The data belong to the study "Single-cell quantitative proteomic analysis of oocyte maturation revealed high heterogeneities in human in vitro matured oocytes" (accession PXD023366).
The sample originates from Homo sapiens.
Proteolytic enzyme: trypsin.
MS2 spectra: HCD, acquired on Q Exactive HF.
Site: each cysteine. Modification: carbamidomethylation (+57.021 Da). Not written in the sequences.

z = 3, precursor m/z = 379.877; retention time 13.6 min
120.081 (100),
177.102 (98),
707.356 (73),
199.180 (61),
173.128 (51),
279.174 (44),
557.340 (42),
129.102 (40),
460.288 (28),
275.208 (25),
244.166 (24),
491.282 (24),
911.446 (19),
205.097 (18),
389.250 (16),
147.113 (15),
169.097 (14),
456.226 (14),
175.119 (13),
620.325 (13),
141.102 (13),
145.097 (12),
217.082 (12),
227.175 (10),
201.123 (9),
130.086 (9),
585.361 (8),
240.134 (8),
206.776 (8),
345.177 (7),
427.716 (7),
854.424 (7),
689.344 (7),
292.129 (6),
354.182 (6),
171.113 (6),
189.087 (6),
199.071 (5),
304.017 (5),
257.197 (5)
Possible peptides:
#1 LLGFSESEKK - very strong
Modified residues: none
Intensity explained: 67%
Cleavages seen: 7 of 9
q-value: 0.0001
Protein match: NACHT, LRR and PYD domains-containing protein 9 (NLRP9, Q7RTR0)
Organism: Homo sapiens
Observed mass: 1136.609 Da
What each peak is:
m/z 120.081: Imm-F
m/z 177.102: int. GF-CO
m/z 707.356: y6
m/z 199.180: a2
m/z 129.102: y1-H2O
m/z 275.208: y2
m/z 491.282: y4
m/z 911.446: y8
m/z 205.097: int. GF
m/z 147.113: y1
m/z 456.226: y8(2+)
m/z 620.325: y5
m/z 217.082: int. SE
m/z 227.175: b2
m/z 130.086: y1-NH3
m/z 345.177: y6-H2O(2+)
m/z 427.716: y7(2+)
m/z 854.424: y7
m/z 689.344: y6-H2O
m/z 292.129: int. GFS
m/z 354.182: y6(2+)
m/z 171.113: int. LG
m/z 189.087: int. SE-CO
m/z 199.071: int. SE-H2O
m/z 257.197: y2-H2O